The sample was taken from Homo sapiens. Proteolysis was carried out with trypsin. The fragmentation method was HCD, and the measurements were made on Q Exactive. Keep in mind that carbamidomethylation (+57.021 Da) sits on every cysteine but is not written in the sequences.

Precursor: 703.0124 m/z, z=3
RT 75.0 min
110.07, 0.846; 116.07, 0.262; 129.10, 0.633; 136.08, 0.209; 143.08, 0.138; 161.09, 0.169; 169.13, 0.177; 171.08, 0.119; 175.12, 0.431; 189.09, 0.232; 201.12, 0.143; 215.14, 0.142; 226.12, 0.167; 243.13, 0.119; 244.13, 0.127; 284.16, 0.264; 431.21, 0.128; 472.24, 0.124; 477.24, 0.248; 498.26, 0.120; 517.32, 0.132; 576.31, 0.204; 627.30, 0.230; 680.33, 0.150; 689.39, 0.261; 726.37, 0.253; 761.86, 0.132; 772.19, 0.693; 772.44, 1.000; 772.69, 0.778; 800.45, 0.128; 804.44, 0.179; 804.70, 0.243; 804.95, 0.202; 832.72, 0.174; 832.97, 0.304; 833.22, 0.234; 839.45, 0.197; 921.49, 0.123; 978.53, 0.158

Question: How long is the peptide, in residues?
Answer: It has 17 residues.

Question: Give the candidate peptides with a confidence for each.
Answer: LDKDLYGPDNHLVEWHR
Est. probability: 99%

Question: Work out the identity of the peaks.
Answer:
110.07  imm H
175.12  y_1
284.16  b_5-H2O^2
726.37  y_5
627.30  y_4
136.08  imm Y
839.45  y_6
680.33  y_11^2
201.12  a_2
761.86  y_12^2
472.24  b_4
498.26  y_3

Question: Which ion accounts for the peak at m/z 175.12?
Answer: m/z 175.12 represents y_1, namely the last residue (R), charge 1+.

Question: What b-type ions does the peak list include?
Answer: b4.

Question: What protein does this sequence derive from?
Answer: SWI/SNF-related matrix-associated actin-dependent regulator of chromatin subfamily D member 1 (SMARCD1, Q96GM5), residues 244 to 260 (other genes whose proteins hold it: 1).

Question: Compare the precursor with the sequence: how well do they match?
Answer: The error is -6.1 ppm relative to the theoretical m/z of 703.0167.